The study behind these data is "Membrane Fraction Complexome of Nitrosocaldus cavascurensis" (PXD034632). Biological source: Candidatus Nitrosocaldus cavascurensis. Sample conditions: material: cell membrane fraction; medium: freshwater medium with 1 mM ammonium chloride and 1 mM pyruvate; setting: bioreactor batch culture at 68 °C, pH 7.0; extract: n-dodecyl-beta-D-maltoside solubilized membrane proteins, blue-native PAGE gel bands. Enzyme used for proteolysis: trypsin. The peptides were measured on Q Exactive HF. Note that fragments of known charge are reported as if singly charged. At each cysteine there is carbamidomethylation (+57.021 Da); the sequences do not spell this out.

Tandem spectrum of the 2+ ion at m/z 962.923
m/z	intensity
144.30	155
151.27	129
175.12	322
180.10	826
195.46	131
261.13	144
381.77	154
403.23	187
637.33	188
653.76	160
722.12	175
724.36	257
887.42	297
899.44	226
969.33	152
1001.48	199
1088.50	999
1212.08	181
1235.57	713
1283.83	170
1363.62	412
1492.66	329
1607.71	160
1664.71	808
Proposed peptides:
1. IM[+15.9949]GDEQFSNYSYALDR (prob. 99%)
Share of listed intensity explained: 65%; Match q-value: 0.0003; Protein: DUF2070 domain-containing protein (NCAV_0774, A0A2K5AQQ2); Precursor neutral mass: 1923.831 Da; Residues the ladder does not order: I1-M2, G3-D4, Y12-A13, L14-D15
Peak annotations: [(175.12, "y1"), (261.13, "b2"), (403.23, "y3"), (637.33, "y5"), (724.36, "y6"), (887.42, "y7"), (1001.48, "y8"), (1088.50, "y9"), (1235.57, "y10"), (1363.62, "y11"), (1492.66, "y12"), (1664.71, "y14")]